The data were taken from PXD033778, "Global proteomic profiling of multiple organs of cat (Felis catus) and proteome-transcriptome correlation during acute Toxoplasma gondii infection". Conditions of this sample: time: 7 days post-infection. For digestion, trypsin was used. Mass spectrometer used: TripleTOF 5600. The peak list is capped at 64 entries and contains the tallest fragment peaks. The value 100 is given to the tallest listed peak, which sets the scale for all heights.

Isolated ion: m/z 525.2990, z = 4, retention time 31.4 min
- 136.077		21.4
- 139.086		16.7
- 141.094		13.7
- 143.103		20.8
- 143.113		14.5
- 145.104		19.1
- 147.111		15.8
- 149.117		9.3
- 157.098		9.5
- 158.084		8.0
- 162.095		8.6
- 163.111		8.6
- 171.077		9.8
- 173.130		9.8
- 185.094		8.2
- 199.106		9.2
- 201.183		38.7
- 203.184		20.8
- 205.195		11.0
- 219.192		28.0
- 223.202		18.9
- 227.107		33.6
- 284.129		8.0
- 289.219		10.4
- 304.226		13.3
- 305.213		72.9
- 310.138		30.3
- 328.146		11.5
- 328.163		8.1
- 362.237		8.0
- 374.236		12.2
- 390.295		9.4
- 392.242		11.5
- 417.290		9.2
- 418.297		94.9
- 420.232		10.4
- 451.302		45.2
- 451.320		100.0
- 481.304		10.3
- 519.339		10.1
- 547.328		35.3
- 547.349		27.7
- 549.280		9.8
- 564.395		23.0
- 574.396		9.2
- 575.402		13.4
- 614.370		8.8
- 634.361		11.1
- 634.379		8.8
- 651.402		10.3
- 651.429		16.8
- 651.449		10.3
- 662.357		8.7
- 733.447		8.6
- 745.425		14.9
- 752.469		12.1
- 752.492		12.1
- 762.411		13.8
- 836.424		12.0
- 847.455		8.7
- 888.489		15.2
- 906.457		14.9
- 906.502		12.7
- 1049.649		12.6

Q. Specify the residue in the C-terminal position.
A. Lysine, written K.

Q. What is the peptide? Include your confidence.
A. {"(+304.21)-IESQGSPETLTSLK(+304.21)": 0.99}

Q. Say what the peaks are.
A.
305.213  whole tag
390.295  a1
418.297  b1
451.320  y1
519.339  a2
547.349  b2
564.395  y2
634.379  b3
651.429  y3
752.492  y4
888.489  b6-H2O

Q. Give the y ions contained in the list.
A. y1, y2, y3 and y4.